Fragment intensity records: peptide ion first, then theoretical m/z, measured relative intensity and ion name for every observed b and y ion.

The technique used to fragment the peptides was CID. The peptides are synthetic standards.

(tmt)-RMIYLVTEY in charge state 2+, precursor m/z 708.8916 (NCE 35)
386.271 10 b1
397.233 60 b4++
412.171 30 y3
453.775 200 b5++
503.309 290 b6++
511.240 10 y4
517.312 20 b2
553.833 270 b7++
618.355 999 b8++
630.396 50 b3
793.459 70 b4
906.543 170 b5
1005.612 310 b6
1106.659 90 b7
1235.702 30 b8

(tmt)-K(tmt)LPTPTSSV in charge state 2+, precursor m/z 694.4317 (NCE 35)
292.150 30 y3
393.198 10 y4
449.810 639 b4++
490.251 639 y5
498.336 20 b5++
548.860 799 b6++
587.428 769 b1
591.298 80 y6
592.376 999 b7++
635.892 819 b8++
688.351 50 y7
700.512 320 b2
797.565 30 b3
801.435 220 y8
898.613 779 b4
1096.713 40 b6
1183.745 20 b7

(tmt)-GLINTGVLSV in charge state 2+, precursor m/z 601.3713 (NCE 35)
205.118 200 y2
318.202 288 y3
474.292 22 y5
513.360 111 b3
575.340 89 y6
627.403 111 b4
689.383 67 y7
728.450 44 b5
785.472 111 b6
884.540 999 b7
997.624 488 b8

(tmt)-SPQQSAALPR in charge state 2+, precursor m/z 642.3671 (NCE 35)
272.172 100 y2
317.202 360 b1
385.256 40 y3
456.293 40 y4
484.270 80 y9++
527.330 60 y5
542.314 70 b3
614.362 110 y6
670.372 60 b4
742.421 90 y7
757.404 50 b5
828.441 80 b6
870.479 40 y8
899.478 280 b7
967.532 999 y9
1012.562 390 b8
1109.615 40 b9

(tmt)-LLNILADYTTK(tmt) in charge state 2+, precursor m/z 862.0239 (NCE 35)
343.254 190 b1
376.276 140 y1
456.338 120 b2
477.323 90 y2
570.381 350 b3
577.337 20 y8++
578.371 160 y3
634.358 10 y9++
683.465 390 b4
690.900 20 y10++
741.434 999 y4
796.549 529 b5
856.461 40 y5
867.586 30 b6
927.498 250 y6
982.613 779 b7
1040.583 430 y7
1145.677 70 b8
1153.667 110 y8
1246.724 70 b9
1267.710 240 y9
1347.772 20 b10
1380.794 170 y10

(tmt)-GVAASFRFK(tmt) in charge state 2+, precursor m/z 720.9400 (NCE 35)
287.192 480 b1
376.276 340 y1
386.260 689 b2
457.297 549 b3
459.772 280 b7++
492.795 70 y6++
523.344 529 y2
528.334 480 b4
533.306 190 b8++
577.848 90 y8++
615.366 240 b5
679.445 190 y3
762.435 90 b6
826.514 180 y4
913.546 490 y5
918.536 310 b7
984.583 460 y6
1055.620 999 y7
1065.604 210 b8
1154.688 270 y8

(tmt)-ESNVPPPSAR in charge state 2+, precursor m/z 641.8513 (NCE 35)
246.156 10 y2
359.213 110 b1
430.241 40 y4
446.245 50 b2
462.749 10 y9++
527.294 170 y5
560.288 529 b3
624.346 999 y6
659.356 609 b4
723.415 100 y7
756.409 70 b5
837.458 70 y8
853.462 20 b6
924.490 190 y9
1037.547 20 b8
1108.584 50 b9

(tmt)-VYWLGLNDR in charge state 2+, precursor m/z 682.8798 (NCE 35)
290.146 20 y2
329.239 519 b1
404.189 30 y3
492.302 480 b2
517.273 30 y4
574.294 290 y5
687.378 60 y6
791.465 430 b4
848.487 330 b5
873.458 370 y7
961.571 230 b6
1036.521 999 y8
1075.614 100 b7
1190.641 619 b8